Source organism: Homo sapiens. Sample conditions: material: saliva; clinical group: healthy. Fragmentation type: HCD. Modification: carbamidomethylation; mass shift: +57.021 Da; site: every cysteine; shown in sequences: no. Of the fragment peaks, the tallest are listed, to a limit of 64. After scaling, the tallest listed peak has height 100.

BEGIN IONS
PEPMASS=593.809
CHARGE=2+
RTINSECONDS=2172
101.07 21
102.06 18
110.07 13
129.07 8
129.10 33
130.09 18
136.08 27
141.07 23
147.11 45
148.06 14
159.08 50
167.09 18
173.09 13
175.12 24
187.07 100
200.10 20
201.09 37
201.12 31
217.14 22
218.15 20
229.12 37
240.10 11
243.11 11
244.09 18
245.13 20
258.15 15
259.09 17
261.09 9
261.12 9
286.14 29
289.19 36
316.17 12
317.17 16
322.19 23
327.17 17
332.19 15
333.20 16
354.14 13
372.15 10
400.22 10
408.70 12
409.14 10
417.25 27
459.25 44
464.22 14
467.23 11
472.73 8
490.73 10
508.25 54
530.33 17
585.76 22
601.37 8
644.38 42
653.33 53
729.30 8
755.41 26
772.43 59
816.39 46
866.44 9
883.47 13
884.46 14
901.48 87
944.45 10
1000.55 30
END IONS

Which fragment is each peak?
  101.07 immonium Q
  102.06 immonium E
  129.10 y1-H2O
  130.09 y1-NH3
  147.11 y1
  159.08 a2
  187.07 b2
  200.10 int(QA)
  201.12 y2-NH3
  218.15 y2
  229.12 int(EV)
  243.11 int(QN)
  258.15 a3
  286.14 b3
  289.19 y3
  354.14 int(EQN-H2O)
  372.15 int(EQN)
  400.22 y4-NH3
  417.25 y4
  530.33 y5
  644.38 y6
  755.41 y7-NH3
  772.43 y7
  883.47 y8-H2O
  884.46 y8-NH3
  901.48 y8
  1000.55 y9

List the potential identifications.
GEVEQNLQAAK
Confidence in the match: confident
Other candidates: -

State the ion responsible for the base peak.
The annotation at m/z 187.07 is b2, which stands for the first 2 residues (GE), charge 1+.